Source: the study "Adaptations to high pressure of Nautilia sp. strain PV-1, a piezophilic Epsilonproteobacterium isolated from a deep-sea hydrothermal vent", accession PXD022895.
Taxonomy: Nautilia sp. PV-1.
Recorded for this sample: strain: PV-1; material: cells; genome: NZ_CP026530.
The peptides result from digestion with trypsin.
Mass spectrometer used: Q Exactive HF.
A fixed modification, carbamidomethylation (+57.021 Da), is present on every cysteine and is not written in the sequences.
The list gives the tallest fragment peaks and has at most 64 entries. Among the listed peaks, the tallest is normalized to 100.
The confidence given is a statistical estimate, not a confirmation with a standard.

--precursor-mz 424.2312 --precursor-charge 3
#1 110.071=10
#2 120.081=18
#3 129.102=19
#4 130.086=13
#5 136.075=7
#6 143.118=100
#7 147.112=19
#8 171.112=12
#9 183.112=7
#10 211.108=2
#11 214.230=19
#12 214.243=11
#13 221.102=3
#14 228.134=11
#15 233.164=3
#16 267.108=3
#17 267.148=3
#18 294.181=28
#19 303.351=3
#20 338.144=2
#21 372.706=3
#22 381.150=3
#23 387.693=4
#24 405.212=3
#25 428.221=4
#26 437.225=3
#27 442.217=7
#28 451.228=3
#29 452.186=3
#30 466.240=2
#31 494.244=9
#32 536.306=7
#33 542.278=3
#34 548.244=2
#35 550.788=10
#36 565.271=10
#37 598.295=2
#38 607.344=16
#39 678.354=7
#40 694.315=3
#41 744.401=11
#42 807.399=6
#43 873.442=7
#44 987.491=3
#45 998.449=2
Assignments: y1+ 147.112, y2+ 294.181, y4+ 536.306, y5+ 607.344, y6+ 744.401, y6++ 372.706, y7+ 873.442, y7++ 437.225, y8+ 987.491, y8++ 494.244, y9++ 550.788, b2+ 171.112, y1-H2O+ 129.102, y1-NH3+ 130.086, y3-H2O+ 405.212, y7-H2O++ 428.221, y9-NH3++ 542.278, a2+ 143.118, internal LN 228.134, internal EH 267.108, internal EHA 338.144, internal NEH 381.150, internal EHAL 451.228, internal NEHA 452.186, immonium H 110.071, immonium F 120.081
Best hit: GILNEHALEFK
How sure: 0.99
Modifications: none
Molecular formula: C58H91N15O17
Monoisotopic mass: 1269.6717 Da
Precursor error: +0.0 ppm
Share of listed intensity explained: 76%
Bond coverage: 8 of 10
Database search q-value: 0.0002
Observed mass: 1269.672 Da